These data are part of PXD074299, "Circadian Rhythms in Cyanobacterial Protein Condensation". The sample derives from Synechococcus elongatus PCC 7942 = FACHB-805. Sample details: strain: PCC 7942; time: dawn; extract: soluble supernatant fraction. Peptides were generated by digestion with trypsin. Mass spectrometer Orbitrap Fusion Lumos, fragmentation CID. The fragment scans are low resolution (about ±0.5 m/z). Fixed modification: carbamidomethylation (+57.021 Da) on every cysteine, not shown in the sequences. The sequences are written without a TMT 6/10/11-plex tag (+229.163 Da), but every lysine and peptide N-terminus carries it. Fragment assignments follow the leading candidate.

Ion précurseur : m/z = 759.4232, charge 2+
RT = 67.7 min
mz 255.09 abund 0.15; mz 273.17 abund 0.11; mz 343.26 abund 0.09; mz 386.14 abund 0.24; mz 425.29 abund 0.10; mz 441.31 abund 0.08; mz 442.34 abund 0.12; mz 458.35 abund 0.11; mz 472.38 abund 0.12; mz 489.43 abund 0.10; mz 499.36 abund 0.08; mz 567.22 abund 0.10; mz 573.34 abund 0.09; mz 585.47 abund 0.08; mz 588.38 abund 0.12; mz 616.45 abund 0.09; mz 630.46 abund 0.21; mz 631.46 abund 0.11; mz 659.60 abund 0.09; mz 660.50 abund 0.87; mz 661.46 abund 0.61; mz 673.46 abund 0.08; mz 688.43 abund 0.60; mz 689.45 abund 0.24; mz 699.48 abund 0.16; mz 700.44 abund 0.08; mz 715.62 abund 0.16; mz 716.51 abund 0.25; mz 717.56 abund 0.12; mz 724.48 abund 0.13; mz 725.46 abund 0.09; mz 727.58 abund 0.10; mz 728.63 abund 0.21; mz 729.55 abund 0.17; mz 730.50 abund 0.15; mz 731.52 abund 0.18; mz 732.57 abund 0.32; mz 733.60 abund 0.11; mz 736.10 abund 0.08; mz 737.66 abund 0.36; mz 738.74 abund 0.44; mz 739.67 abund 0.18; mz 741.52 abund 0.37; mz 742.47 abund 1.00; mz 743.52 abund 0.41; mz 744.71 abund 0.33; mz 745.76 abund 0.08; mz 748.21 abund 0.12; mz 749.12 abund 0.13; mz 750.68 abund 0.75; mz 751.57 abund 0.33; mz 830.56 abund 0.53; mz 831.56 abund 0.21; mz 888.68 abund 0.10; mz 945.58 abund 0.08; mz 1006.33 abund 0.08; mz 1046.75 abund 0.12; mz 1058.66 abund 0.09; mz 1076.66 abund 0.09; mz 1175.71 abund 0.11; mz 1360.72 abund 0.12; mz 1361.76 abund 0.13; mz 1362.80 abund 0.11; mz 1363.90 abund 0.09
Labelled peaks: 442.34: y4; 630.46: y6 +TS; 743.52: y7 +I; 830.56: y8 +S; 945.58: y9 +N(deam); 1046.75: y10 +T; 1175.71: y11 +E; 588.38: y11^2+; 343.26: b1 +L; 472.38: b2 +E; 573.34: b3 +T; 688.43: b4 +N(deam); 888.68: b6 +SI; 1076.66: b8 +TS; 425.29: y4-NH3; 1058.66: b8-H2O; 660.50: a4; 750.68: parent-H2O^2+; 631.46: y6 13C; 689.45: b4 13C; 831.56: y8 13C
Candidates, best first:
  LETN(deam)SITSPGLR (99%)
Modified residues: deamidation on N4; Mass error: +1.2 ppm; Share of listed intensity explained: 39%; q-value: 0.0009; Neutral mass: 1516.832 Da; Residues the ladder does not order: T7-S8, P9-R12